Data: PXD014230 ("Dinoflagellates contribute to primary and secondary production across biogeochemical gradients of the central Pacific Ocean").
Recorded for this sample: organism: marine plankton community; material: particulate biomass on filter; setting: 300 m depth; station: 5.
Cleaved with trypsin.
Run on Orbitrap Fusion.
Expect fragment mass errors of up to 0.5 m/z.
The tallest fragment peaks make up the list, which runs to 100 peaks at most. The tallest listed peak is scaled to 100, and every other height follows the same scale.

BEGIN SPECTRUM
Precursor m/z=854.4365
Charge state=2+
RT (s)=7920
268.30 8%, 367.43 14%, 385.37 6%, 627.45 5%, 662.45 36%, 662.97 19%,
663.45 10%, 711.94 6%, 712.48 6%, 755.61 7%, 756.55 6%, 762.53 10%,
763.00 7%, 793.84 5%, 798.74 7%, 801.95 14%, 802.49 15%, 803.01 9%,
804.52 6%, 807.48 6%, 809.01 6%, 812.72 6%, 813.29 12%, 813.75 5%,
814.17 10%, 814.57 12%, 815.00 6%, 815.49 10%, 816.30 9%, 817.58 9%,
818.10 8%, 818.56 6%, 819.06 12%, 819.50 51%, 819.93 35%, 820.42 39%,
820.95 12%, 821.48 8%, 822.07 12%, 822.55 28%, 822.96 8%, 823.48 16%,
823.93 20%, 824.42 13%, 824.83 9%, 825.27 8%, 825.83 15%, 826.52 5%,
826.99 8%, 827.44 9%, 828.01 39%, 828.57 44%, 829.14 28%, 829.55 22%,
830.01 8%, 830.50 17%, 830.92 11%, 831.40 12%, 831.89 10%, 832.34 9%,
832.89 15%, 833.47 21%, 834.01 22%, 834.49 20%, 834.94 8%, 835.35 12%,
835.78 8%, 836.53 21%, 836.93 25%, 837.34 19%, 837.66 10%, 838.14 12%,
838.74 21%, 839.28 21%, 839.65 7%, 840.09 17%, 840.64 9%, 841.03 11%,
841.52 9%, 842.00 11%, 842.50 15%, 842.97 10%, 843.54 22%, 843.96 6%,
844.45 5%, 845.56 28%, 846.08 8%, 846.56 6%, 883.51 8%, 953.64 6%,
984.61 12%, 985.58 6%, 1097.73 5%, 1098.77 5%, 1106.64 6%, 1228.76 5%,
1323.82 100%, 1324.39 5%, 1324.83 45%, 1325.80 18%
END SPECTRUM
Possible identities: none found